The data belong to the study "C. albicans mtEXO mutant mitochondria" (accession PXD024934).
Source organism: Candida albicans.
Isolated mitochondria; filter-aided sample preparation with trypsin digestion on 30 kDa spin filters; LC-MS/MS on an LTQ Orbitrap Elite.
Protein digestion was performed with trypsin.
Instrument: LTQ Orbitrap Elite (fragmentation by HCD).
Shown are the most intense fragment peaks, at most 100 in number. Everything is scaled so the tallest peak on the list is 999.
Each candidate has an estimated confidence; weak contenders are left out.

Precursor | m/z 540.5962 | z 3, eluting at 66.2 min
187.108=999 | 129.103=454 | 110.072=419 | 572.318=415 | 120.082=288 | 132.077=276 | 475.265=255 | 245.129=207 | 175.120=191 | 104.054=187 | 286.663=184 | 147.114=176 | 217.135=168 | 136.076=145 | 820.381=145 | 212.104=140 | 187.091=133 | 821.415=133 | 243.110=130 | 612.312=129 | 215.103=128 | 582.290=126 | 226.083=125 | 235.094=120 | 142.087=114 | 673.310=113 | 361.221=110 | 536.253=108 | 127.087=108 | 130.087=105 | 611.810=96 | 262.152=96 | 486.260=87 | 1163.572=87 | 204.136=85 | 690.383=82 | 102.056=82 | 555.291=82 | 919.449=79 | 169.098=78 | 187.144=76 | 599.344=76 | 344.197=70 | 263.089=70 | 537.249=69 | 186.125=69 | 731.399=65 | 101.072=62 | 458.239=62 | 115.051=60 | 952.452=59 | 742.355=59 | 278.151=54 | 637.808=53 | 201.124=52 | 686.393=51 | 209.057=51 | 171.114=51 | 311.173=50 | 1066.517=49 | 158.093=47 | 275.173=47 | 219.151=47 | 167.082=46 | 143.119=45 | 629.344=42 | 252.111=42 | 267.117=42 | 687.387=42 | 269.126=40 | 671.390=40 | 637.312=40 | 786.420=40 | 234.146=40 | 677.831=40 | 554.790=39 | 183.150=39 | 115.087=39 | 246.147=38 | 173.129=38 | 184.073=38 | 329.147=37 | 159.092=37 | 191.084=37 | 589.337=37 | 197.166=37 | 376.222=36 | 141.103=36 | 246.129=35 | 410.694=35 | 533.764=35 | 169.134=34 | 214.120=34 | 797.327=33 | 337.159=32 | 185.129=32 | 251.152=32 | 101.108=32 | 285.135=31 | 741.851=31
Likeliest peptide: DVNQPFVFHC(cam)TAGK, 99%
Modifications: carbamidomethylation on C10; Chemical formula: C72H106N20O21S; Monoisotopic mass: 1618.7562 Da; Error: +6.5 ppm; Explained intensity: 39%; Cleavages seen: 12 of 13; Species: Candida albicans; Precursor neutral mass: 1618.767 Da
Interpreted peaks: Imm-Q at 101.072; Imm-K at 101.108; Imm-H at 110.072; Imm-F at 120.082; y1-H2O at 129.103; y1-NH3 at 130.087; y1 at 147.114; y2-H2O at 186.125; a2 at 187.108; y2 at 204.136; b2 at 215.103; y3 at 275.173; b3 at 329.147; y6++ at 337.159; internal PFV at 344.197; y4 at 376.222; y7++ at 410.694; y9++ at 533.764; y5 at 536.253; y10++ at 582.290; y11-H2O++ at 637.312; y11-NH3++ at 637.808; y6 at 673.310; y7 at 820.381; y8 at 919.449; y9 at 1066.517; y10 at 1163.572
Probably mixed in: KLEDLSPSTHNMEVPNVSR (4+), giving y1 at 175.120; y2 at 262.152; y3 at 361.221; y4 at 475.265; b4 at 486.260; y5 at 572.318; b5 at 599.344; y6 at 671.390